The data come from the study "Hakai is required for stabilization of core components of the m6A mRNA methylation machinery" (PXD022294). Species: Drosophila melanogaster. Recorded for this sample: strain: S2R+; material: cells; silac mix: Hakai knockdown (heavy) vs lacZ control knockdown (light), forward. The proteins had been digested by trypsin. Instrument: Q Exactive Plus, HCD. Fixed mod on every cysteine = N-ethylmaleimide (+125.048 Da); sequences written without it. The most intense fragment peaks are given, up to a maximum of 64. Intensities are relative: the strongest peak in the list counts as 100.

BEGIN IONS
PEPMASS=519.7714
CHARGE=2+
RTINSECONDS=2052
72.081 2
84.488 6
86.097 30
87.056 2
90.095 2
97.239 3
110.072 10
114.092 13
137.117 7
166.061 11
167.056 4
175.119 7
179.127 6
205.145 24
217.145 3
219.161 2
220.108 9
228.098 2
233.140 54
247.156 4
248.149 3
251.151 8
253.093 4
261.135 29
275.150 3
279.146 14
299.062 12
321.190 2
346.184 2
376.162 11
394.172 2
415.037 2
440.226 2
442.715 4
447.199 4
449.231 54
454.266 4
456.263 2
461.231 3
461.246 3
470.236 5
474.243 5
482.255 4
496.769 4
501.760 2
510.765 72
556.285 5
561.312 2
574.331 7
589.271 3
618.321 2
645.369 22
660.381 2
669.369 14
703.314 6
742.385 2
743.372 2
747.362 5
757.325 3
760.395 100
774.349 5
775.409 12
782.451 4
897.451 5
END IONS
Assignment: (ac)-VHDALNATR (leaning, 70%)
Precursor neutral mass: 1037.528 Da
Assigned peaks:
72.081: immonium V
86.097: immonium L/I
87.056: immonium N
110.072: immonium H
114.092: a1
175.119: y1
251.151: a2
253.093: HD internal
261.135: b2-18
279.146: b2
376.162: b3-18
394.172: b3
440.226: y8-18(2+)
447.199: b4-18
449.231: y8(2+)
461.246: y4
510.765: precursor-18(2+)
574.331: y5
645.369: y6
742.385: y7-18
743.372: y7-17
760.395: y7
897.451: y8